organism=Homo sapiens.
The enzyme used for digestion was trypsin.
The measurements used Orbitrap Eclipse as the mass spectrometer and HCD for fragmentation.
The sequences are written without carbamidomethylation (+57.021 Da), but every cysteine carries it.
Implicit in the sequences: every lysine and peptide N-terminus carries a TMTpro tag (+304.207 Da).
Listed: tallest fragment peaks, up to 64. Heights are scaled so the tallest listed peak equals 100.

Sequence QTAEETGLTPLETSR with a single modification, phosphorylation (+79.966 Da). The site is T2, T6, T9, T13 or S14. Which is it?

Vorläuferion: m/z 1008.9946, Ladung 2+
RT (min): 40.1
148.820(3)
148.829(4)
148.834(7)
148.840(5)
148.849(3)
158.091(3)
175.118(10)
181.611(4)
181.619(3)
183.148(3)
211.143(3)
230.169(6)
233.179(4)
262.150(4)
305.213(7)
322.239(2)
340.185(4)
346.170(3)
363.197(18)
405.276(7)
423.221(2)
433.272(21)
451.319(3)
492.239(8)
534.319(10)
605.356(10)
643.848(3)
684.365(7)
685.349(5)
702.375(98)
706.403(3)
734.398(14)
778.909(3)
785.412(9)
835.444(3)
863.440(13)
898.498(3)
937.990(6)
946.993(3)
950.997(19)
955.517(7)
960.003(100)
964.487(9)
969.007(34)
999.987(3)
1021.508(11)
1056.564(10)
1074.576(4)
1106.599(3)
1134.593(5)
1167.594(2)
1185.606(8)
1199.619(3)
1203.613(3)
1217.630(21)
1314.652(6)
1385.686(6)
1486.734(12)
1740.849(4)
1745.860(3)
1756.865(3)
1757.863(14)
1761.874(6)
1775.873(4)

The residue carrying it is T9: QTAEETGLT[Phospho]PLETSR. There is a fit between b(6) at 964.487, b(7) at 1021.508 and b(8) at 1134.593 and T9, and none between b(6) at 964.487, b(7) at 1021.508 and b(8) at 1134.593 and T6. Compatible with y(3) at 363.197, y(4) at 492.239 and y(6) at 702.375: T9. Not compatible: T13. Evidence: y(3) at 363.197, y(4) at 492.239 and y(6) at 702.375. Fits T9. Does not fit S14.

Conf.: 0.99
Assignments:
158.091: y(1)-NH3
175.118: y(1)
183.148: internal PL-CO
211.143: internal PL
262.150: y(2)
305.213: tag ion
340.185: internal PLE
346.170: y(3)-NH3
363.197: y(3)
405.276: a(1)
433.272: b(1)
492.239: y(4)
534.319: b(2)
605.356: b(3)
684.365: y(6)-H2O
685.349: y(6)-NH3
702.375: y(6)
706.403: a(4)
734.398: b(4)
785.412: y(7)-H3PO4
835.444: a(5)
863.440: b(5)
898.498: y(8)-H3PO4
955.517: y(9)-H3PO4
960.003: prec-H3PO4^2
964.487: b(6)
999.987: prec-H2O^2
1021.508: b(7)
1056.564: y(10)-H3PO4
1106.599: a(8)
1134.593: b(8)
1185.606: y(11)-H3PO4
1217.630: b(9)-H3PO4
1314.652: y(12)-H3PO4
1385.686: y(13)-H3PO4
1486.734: y(14)-H3PO4